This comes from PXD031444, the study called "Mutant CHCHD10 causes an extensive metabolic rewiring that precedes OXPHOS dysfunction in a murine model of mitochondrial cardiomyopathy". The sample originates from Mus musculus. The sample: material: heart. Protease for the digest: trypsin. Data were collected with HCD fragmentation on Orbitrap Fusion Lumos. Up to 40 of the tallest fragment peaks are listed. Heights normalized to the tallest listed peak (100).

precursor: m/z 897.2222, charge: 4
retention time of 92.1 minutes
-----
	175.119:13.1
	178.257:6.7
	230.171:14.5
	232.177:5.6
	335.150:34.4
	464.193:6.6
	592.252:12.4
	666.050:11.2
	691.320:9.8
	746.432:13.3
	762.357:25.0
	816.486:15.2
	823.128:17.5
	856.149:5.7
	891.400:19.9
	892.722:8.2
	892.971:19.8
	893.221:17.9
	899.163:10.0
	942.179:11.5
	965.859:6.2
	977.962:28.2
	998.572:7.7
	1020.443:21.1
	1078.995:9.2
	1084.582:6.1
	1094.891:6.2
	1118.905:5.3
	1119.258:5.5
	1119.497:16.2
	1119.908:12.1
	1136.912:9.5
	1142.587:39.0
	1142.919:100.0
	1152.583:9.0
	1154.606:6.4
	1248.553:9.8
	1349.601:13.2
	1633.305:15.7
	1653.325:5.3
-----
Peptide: no reliable match